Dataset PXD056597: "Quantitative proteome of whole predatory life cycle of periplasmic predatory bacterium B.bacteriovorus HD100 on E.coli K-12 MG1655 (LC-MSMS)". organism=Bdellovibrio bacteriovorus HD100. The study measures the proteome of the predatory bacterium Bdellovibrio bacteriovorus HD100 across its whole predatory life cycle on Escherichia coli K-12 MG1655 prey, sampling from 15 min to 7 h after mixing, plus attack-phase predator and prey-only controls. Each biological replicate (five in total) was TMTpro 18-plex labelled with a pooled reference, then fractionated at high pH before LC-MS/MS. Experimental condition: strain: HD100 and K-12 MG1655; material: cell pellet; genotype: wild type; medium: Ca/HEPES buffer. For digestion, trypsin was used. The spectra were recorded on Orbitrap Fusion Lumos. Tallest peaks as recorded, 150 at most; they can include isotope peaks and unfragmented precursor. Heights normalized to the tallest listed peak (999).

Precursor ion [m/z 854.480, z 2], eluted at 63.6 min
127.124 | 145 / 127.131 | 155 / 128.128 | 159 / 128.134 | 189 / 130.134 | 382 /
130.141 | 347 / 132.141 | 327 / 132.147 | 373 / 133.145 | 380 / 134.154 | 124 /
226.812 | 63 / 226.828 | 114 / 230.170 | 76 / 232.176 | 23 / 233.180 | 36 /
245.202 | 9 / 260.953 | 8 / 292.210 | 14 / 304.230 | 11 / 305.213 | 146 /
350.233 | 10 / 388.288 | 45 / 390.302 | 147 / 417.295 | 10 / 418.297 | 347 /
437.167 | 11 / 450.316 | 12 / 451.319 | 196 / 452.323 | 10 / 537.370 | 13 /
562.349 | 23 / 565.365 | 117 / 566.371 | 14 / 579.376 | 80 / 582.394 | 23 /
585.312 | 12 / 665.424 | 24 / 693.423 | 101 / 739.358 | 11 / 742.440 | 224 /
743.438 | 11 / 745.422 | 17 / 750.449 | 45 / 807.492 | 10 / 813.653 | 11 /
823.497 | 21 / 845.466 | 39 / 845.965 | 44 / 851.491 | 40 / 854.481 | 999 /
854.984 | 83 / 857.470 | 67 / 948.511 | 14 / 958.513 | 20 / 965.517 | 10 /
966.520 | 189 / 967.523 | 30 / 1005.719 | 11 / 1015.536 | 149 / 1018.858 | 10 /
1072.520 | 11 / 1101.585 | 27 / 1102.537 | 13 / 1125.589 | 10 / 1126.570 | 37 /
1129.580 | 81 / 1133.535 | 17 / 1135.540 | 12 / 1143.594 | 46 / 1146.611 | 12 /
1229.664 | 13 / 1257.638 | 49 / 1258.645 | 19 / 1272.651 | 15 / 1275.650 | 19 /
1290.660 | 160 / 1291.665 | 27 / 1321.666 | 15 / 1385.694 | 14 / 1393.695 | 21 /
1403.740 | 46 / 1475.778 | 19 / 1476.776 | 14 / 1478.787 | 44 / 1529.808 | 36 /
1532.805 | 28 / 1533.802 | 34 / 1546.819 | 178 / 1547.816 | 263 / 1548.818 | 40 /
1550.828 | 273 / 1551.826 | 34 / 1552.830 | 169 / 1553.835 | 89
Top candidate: (tmtpro)-IFQGTDYQK(tmtpro) (prob. 0.99)
Mods: a TMTpro tag on the N-terminus and a TMTpro tag on K9
Chemical formula: C66[13C]14H124N14[15N]4O22
Calculated monoisotopic mass: 1706.9489 Da
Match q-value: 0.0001
Protein match: 3-oxoacid CoA-transferase subunit A (Bd2096, Q6MLB8)
Precursor neutral mass: 1706.945 Da
Order not fixed by the main ion series: none
Annotation: 451.319 -> y1, 579.376 -> y2, 742.440 -> y3, 857.470 -> y4, 958.513 -> y5, 1015.536 -> y6, 1143.594 -> y7, 1290.660 -> y8, 418.297 -> b1, 565.365 -> b2, 693.423 -> b3, 750.449 -> b4, 851.491 -> b5, 966.520 -> b6, 1129.580 -> b7, 1257.638 -> b8, 562.349 -> y2-17, 1125.589 -> y7-18, 1126.570 -> y7-17, 1272.651 -> y8-18, 948.511 -> b6-18, 390.302 -> a1, 537.370 -> a2, 665.424 -> a3, 823.497 -> a5, 1101.585 -> a7, 845.965 -> precursor-17^2, 854.481 -> precursor^2, 437.167 -> internal GTDY, 305.213 -> tag ion, 127.124 -> tag reporter, 127.131 -> tag reporter, 128.128 -> tag reporter, 128.134 -> tag reporter, 130.134 -> tag reporter, 130.141 -> tag reporter, 132.141 -> tag reporter, 132.147 -> tag reporter, 133.145 -> tag reporter, 134.154 -> tag reporter, 452.323 -> y1 isotope, 566.371 -> b2 isotope, 743.438 -> y3 isotope, 854.984 -> precursor^2 isotope, 967.523 -> b6 isotope, 1258.645 -> b8 isotope, 1291.665 -> y8 isotope